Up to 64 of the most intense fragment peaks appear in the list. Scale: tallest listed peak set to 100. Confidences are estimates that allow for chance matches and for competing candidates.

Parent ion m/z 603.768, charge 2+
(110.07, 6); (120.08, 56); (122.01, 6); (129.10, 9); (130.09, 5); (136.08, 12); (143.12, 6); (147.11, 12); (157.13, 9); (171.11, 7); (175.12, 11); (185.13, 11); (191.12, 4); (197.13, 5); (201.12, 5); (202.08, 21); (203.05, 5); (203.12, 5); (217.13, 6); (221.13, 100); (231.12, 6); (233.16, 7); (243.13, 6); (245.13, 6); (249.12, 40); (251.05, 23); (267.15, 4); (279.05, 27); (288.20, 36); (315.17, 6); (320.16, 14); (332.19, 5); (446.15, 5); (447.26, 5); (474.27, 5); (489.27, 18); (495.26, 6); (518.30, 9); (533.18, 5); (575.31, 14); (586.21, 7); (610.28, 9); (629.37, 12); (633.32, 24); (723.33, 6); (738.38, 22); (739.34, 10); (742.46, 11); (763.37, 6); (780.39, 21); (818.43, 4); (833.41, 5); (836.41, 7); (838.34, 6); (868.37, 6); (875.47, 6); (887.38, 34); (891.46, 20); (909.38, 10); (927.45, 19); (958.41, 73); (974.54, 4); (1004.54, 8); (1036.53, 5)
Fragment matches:
120.08 imm(F)
136.08 imm(Y)
175.12 y1+
221.13 a2+
249.12 b2+
288.20 y2+
320.16 b3+
474.27 y4+
575.31 y5+
738.38 y6+
887.38 y7+
958.41 y8+
Top hit: TFAC(+45.99)YTADIR
Confidence in the match: 99%
Modified residues: methylthio (MMTS) blocking on C4 | Calculated monoisotopic mass: 1205.5209 Da | Share of listed intensity explained: 47% | Bonds covered: 7 of 9 | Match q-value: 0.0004 | Observed mass: 1205.521 Da

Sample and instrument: Sample source (organism): Rattus norvegicus. The sample: strain: BXH6 recombinant inbred; material: liver; genotype: Tuft1 nonsense mutant. Peptides were produced with trypsin as the protease. Fragmentation: HCD; instrument: Orbitrap Exploris 480.